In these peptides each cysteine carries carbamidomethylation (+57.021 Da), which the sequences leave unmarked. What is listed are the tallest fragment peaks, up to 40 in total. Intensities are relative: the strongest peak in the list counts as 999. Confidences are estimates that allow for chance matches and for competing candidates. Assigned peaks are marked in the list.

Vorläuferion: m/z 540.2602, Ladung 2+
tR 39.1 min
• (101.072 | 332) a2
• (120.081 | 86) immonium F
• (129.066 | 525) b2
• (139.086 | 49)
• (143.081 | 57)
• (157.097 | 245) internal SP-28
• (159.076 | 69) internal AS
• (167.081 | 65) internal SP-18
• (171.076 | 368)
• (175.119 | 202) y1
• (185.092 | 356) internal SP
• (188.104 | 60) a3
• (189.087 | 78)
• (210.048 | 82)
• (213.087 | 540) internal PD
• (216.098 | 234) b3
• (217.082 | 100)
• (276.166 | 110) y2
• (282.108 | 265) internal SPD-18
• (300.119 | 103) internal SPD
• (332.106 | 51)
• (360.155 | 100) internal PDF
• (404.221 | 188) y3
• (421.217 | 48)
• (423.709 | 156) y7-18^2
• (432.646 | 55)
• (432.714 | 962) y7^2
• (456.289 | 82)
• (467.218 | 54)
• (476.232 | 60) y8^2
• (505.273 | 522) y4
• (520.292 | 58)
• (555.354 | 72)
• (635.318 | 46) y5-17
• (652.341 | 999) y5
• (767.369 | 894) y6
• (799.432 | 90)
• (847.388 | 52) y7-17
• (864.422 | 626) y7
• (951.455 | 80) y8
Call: GASPDFTQTR (secure, 99%)
Elemental formula: C45H70N14O17
Calculated mass: 1078.5043 Da
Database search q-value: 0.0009
From protein: DUF1525 domain-containing protein (d1054.10, Q18943)
Organism: Caenorhabditis elegans
Stretches of unproven order: G1-A2

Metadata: Organisms in this study: Caenorhabditis elegans and Homo sapiens. For digestion, trypsin was used. Data were collected with HCD fragmentation on Q Exactive HF.